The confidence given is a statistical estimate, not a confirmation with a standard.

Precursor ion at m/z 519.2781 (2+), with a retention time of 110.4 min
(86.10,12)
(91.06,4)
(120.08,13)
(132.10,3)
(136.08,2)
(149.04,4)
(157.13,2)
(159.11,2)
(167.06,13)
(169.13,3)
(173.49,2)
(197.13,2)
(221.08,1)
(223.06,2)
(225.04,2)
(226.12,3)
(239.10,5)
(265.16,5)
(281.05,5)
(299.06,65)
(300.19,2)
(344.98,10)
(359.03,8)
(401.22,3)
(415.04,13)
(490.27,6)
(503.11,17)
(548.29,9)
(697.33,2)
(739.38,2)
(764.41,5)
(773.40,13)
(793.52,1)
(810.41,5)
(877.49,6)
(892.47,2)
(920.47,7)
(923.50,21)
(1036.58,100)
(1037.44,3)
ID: PVFGFPQFV
Assignment confidence: firm, 99%
Other possibilities: -
Modified residues: none | Formula: C54H72N10O11 | Calculated monoisotopic mass: 1036.5382 Da | Error: +3.3 ppm | Matched intensity: 16% | From protein: Ribonuclease H2 subunit A (RNASEH2A, O75792) | Location: 226-234 | Organism: Homo sapiens | Observed mass: 1036.542 Da
Peak assignments:
mz,ion
120.08,imm. F
773.40,b7
548.29,b5
920.47,b8
490.27,y4
265.16,y2
169.13,a2
401.22,b4
892.47,a8
197.13,b2

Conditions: Organism(s): Homo sapiens. Experimental condition: run type: fraction series; strain: SK-N-MC expressing HLA-A*02:01; material: cells; health: Ewing sarcoma; treatment: untreated; extract: HLA class I peptides (bb7.2 immunoprecipitation); fraction: 4. Undigested sample; no protease applied. Acquisition was done on Orbitrap Fusion.